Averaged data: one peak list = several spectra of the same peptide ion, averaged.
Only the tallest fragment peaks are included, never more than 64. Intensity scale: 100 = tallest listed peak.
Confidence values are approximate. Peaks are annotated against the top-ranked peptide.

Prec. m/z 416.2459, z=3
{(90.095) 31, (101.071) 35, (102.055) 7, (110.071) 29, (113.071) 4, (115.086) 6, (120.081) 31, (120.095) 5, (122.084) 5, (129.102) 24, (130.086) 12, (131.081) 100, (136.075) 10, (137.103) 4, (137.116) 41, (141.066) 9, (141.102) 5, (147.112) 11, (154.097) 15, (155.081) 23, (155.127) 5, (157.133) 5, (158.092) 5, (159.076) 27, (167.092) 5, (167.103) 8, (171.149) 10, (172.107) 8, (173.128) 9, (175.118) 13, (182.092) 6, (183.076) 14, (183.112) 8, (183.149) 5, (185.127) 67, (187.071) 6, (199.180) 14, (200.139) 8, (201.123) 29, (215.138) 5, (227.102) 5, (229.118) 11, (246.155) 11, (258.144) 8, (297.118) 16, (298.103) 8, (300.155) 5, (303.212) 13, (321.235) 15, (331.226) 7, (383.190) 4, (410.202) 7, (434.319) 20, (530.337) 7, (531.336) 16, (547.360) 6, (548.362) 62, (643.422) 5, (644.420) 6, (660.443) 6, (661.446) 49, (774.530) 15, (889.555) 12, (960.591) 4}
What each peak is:
185.127  y1
321.235  y2
434.319  y3
548.362  y4
661.446  y5
331.226  y5++
774.530  y6
889.555  y7
960.591  y8
159.076  b2
531.336  y4-NH3
644.420  y5-NH3
141.066  b2-H2O
131.081  a2
187.071  internal AD
201.123  internal DL-CO
229.118  internal DL
300.155  internal ADL
101.071  immonium Q
Possible peptides: {"SAQADLLNLK(+8)R(+10)": "near certain, 99%"}
Modifications: a heavy SILAC label on K10 and a heavy SILAC label on R11; Elemental formula: C40[13C]12H93N11[15N]6O17; Calculated monoisotopic mass: 1245.7160 Da; Backbone bonds with an ion: 9 of 10; From protein: 5,10-methylenetetrahydrofolate reductase (metF, P0AEZ1); Protein positions: 161-171

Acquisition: Biological source: Escherichia coli. Fragmentation was done with HCD.